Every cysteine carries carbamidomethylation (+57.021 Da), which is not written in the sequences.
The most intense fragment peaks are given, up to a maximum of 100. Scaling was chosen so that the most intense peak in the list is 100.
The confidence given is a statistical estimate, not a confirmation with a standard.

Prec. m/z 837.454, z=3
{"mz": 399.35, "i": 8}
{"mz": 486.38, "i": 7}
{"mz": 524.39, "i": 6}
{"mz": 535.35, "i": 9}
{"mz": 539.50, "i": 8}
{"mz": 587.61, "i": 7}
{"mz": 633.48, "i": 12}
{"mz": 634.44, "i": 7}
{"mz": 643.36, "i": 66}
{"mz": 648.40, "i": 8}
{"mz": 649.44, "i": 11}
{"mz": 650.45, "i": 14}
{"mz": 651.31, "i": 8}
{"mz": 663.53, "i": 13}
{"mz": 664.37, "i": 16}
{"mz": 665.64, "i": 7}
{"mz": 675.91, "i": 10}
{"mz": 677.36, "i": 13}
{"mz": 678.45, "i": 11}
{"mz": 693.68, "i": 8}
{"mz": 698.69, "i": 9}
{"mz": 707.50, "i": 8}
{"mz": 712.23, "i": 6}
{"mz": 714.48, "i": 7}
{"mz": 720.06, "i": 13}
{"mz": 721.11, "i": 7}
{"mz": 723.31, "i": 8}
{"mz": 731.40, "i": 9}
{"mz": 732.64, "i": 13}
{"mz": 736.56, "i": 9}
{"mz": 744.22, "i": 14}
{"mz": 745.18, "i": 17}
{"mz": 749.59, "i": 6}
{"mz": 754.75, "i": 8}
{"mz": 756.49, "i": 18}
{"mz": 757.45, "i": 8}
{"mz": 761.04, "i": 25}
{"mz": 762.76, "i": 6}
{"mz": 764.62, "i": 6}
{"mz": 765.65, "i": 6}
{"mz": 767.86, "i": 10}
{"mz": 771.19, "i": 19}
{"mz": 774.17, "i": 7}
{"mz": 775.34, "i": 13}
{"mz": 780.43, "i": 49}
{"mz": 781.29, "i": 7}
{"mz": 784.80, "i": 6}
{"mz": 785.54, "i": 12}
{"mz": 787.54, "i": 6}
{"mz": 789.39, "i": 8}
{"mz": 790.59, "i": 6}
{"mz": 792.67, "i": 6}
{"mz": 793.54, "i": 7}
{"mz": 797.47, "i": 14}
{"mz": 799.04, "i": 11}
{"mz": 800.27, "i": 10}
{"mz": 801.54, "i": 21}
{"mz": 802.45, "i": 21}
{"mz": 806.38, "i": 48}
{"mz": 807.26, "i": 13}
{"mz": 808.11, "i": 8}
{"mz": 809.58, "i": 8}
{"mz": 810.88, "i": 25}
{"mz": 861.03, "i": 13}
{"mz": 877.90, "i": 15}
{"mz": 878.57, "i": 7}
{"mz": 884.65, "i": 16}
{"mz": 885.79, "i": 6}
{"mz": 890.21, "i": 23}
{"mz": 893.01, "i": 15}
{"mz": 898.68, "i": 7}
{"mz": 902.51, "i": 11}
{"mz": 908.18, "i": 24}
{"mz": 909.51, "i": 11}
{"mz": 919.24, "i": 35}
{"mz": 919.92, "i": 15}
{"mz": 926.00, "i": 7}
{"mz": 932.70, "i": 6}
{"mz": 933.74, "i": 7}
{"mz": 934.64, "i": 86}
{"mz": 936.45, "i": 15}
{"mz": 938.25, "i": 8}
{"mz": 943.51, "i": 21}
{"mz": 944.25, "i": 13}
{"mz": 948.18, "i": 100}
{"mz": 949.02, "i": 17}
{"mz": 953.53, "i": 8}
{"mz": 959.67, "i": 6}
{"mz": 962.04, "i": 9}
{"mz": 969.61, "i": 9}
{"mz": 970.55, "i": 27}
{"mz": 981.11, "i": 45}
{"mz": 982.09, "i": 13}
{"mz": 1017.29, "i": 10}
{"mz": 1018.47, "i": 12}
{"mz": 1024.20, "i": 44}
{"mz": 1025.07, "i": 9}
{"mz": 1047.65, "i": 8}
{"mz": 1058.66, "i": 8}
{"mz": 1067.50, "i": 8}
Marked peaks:
643.36	y7
675.91	b13++
732.64	b14++
756.49	y8
771.19	y15++
877.90	y17++ or b16++
884.65	y9
885.79	y9 M+1
934.64	b17++
953.53	b9-NH3
970.55	b9
1047.65	y10
Leading candidate: QETAVVENVPILGLYQIPAEGGGR
Match probability: 0.90
Competing matches: n/a
Elemental formula: C111H180N30O36 | Matched intensity: 20% | Protein match: Membrane-bound transcription factor site-1 protease (MBTPS1, Q14703) | Order not shown by the fragments: Q1-V9, P10-G13, P18-R24

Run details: The sample was obtained from Homo sapiens. Sample conditions: strain: endometrial stromal cells from menstrual blood; material: conditioned medium (secretome); treatment: untreated (young control); medium: serum-free DMEM/F12, 16 h conditioning. Enzyme: trypsin. These spectra were measured on LTQ Orbitrap Velos. The fragment scans are low resolution (about ±0.5 m/z).